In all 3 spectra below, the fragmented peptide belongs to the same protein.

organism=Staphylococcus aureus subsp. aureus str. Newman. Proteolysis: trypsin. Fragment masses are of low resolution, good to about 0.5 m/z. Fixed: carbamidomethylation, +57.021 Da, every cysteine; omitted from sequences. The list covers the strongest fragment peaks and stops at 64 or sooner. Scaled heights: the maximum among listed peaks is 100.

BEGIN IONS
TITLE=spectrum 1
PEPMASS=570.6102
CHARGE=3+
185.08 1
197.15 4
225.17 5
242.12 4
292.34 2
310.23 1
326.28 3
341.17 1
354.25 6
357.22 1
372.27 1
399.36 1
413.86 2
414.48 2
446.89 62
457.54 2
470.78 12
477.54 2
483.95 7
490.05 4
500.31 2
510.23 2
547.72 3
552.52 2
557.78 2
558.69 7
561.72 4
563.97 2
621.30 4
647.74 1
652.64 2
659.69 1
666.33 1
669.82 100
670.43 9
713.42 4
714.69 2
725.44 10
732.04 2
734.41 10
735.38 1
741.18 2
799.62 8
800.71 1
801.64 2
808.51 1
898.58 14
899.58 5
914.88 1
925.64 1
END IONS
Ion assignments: 713.42 = y5, 413.86 = y6++, 470.78 = y7++, 563.97 = y8++, 621.30 = y9++, 669.82 = y10++, 446.89 = y10+++, 734.41 = y11++, 725.44 = y11-H2O++, 225.17 = b2-H2O, 354.25 = b3-H2O
Candidate: EIEPDWNIHVYER[Label:13C(6)15N(4)]
Est. probability: 0.99

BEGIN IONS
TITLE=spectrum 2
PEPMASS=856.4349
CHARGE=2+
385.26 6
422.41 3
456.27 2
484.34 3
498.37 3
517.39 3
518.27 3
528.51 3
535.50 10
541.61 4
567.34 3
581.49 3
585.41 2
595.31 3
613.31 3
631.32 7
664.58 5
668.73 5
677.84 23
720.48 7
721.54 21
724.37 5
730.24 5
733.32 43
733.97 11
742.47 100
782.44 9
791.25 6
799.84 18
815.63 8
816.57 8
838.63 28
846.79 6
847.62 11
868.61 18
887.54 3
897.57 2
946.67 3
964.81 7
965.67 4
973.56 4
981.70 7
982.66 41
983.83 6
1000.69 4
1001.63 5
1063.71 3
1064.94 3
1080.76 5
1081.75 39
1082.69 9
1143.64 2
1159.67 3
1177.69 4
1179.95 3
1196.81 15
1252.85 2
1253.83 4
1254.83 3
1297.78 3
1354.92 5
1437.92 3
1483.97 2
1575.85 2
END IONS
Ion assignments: 422.41 = y3, 535.50 = y4, 664.58 = y5, 721.54 = y6, 868.61 = y7, 982.66 = y8, 1081.75 = y9, 541.61 = y9++, 1196.81 = y10, 1297.78 = y11, 1354.92 = y12, 677.84 = y12++, 1483.97 = y13, 742.47 = y13++, 799.84 = y14++, 631.32 = b6, 1177.69 = b11, 517.39 = y4-H2O, 1063.71 = y9-H2O, 498.37 = b5-H2O, 613.31 = b6-H2O, 973.56 = b9-H2O, 1159.67 = b11-H2O, 847.62 = precursor-H2O++, 983.83 = y8 isotope, 1082.69 = y9 isotope
Candidate: IDEGTDVNFGELTR[Label:13C(6)15N(4)]K[Label:13C(6)15N(2)]
Est. probability: 0.99

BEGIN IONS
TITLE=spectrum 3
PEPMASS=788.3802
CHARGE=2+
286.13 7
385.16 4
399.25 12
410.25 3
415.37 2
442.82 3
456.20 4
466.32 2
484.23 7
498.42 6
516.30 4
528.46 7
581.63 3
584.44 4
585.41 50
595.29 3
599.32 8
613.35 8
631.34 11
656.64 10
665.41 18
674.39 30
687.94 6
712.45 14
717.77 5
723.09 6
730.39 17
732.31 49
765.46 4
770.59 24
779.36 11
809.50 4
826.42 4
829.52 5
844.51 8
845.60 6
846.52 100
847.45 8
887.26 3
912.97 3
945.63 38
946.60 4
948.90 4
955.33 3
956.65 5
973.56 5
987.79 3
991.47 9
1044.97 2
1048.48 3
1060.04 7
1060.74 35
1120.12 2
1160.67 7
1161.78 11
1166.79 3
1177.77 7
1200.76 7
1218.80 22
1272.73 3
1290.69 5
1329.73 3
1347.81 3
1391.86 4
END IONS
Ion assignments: 286.13 = y2, 399.25 = y3, 528.46 = y4, 585.41 = y5, 846.52 = y7, 945.63 = y8, 1060.74 = y9, 1161.78 = y10, 1218.80 = y11, 1347.81 = y12, 674.39 = y12++, 415.37 = b4, 516.30 = b5, 631.34 = b6, 730.39 = b7, 844.51 = b8, 991.47 = b9, 1048.48 = b10, 1177.77 = b11, 1290.69 = b12, 1391.86 = b13, 829.52 = y7-NH3, 1200.76 = y11-H2O, 1329.73 = y12-H2O, 665.41 = y12-H2O++, 498.42 = b5-H2O, 613.35 = b6-H2O, 712.45 = b7-H2O, 826.42 = b8-H2O, 973.56 = b9-H2O, 1160.67 = b11-NH3, 1272.73 = b12-H2O, 732.31 = y6 or y13++, 779.36 = precursor-H2O++, 847.45 = y7 isotope, 946.60 = y8 isotope
Candidate: IDEGTDVNFGELTR[Label:13C(6)15N(4)]
Est. probability: 0.99

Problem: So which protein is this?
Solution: Probable malate:quinone oxidoreductase 2 (mqo2, P65424).

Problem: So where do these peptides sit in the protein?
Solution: EIEPDWNIHVYER (27-39), IDEGTDVNFGELTR (176-189), IDEGTDVNFGELTRK (176-190).

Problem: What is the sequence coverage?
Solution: 28/498 residues (6%).